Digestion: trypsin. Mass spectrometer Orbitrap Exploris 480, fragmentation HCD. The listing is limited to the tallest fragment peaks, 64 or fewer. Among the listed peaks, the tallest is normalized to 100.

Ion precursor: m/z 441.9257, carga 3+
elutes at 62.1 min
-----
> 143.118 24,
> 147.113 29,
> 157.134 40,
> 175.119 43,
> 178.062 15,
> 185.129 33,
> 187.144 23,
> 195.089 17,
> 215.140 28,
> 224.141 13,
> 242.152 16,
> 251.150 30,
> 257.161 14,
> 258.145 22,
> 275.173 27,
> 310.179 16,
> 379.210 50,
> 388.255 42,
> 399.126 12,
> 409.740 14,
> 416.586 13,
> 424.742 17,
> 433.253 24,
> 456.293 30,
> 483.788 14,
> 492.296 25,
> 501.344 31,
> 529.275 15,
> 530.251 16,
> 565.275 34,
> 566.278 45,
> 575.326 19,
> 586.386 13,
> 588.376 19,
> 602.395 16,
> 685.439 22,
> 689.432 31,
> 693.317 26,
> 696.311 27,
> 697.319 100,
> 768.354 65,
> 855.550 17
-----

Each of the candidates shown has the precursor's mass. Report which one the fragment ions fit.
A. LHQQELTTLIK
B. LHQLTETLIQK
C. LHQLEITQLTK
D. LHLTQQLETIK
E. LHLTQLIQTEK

Result: B, LHQLTETLIQK. The b and y ion matches total 4 for A, 8 for B, 4 for C, 2 for D and 2 for E.

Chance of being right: 0.99
Fragment matches:
b3 379.210
y3 388.255
y4 501.344
b2 251.150
y1 147.113
y2 275.173
b4 492.296
y2-NH3 258.145
b5-H2O 575.326
y5 602.395
y2-H2O 257.161